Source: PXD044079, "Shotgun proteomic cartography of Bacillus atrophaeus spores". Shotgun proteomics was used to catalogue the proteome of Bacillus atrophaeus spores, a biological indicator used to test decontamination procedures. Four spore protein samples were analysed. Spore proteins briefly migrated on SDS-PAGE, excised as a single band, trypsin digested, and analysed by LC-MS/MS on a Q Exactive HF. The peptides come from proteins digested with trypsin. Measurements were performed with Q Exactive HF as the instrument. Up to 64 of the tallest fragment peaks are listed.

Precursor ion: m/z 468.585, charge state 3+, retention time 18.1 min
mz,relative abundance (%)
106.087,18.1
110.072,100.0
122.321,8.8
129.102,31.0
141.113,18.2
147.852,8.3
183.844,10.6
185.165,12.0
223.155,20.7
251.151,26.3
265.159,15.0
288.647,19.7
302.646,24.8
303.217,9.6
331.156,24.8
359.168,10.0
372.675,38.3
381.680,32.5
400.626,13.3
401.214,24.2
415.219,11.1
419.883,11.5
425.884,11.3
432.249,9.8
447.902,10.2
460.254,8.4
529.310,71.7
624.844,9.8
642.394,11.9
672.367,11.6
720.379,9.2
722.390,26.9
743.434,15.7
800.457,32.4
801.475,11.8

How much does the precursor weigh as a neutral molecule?
1402.733 Da [(m/z − 1.00728) × 3].

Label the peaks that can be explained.
| m/z | ion |
|---|---|
| 303.217 | y2 |
| 529.310 | y4 |
| 265.159 | y4^2 |
| 642.394 | y5 |
| 743.434 | y6 |
| 800.457 | y7 |
| 251.151 | b2 |
| 302.646 | b5^2 |
| 331.156 | b6^2 |
| 381.680 | b7^2 |
| 129.102 | y1-18 |
| 460.254 | y8-18^2 |
| 624.844 | y11-18^2 |
| 372.675 | b7-18^2 |
| 223.155 | a2 |
| 110.072 | imm. H |

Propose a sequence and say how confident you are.
HLTDHGTLPERK (0.99)